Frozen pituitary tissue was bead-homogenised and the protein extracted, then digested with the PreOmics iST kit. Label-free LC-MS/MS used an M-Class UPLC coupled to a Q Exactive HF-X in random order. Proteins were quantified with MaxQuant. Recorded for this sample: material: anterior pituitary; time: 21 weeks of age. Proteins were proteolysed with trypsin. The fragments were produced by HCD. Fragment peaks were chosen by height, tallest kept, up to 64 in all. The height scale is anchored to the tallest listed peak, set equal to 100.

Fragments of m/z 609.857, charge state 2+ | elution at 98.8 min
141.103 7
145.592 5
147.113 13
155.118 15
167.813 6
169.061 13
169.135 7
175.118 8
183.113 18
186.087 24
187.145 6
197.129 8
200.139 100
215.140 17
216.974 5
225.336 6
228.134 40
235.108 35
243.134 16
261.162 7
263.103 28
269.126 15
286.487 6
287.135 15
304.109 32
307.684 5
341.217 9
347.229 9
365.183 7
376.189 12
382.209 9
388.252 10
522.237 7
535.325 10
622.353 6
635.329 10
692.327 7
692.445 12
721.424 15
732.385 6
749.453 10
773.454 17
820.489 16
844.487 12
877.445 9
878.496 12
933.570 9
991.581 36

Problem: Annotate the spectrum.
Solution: y1 +K at 147.113, y3 +QI at 388.252, y4 +F at 535.325, y6 +TL at 749.453, y7 +E at 878.496, y8 +L at 991.581, b2 +NI at 228.134, b3 +L at 341.217, a2 at 200.139

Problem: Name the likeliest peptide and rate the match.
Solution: NILETLFQIK
Confidence in the match: near certain, 99%
Other contenders: -

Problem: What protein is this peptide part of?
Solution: Small ribosomal subunit protein mS35 (MRPS35, Q2YDF6), residues 263 to 272.

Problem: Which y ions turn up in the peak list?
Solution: y1, y3, y4, y6, y7 and y8.

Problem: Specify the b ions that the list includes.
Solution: b2 and b3.